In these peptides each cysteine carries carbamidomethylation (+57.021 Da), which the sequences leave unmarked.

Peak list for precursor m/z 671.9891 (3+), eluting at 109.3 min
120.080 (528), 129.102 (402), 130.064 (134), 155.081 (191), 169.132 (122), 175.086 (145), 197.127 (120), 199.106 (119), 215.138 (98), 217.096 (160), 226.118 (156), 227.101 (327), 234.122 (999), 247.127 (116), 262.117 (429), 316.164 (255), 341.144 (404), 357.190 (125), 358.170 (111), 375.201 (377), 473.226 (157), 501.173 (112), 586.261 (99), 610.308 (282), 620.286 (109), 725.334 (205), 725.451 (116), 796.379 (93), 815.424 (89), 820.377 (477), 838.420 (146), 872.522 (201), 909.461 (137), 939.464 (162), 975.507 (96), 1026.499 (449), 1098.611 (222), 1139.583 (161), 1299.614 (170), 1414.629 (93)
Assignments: y4 = 610.308, y5 = 725.334, y6 = 838.420, y7 = 939.464, y8 = 1026.499, y9 = 1139.583, y10 = 1299.614, y11 = 1414.629, y14++ = 820.377, b2 = 262.117, b3 = 375.201, y1-H2O = 129.102, b3-H2O = 357.190, b3-NH3 = 358.170, a2 = 234.122, internal-PG = 155.081, internal-TI-H2O = 197.127, internal-TI = 215.138, internal-PGA = 226.118, internal-PGAD = 341.144, internal-PGADC = 501.173, F immonium = 120.080
Rank 1: NFLPGADCLSTIDCFRK
Certainty: high
Modified residues: only the fixed ones | Calculated mass: 2012.9448 Da | Precursor mass error: +0.3 ppm | Cleavages seen: 10 of 16 | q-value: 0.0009 | Protein's organism: Bacillus subtilis | Residues whose order the peaks leave open: N1-F2, P4-A6, C14-K17

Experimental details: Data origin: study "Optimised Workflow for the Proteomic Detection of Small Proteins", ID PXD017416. Species: Bacillus subtilis subsp. subtilis str. 168. Conditions of this sample: strain: 168 trp+; material: cells (intracellular proteins); extract: Lys-C digest; method: Q Exactive, HCD. Method used for fragmentation: HCD.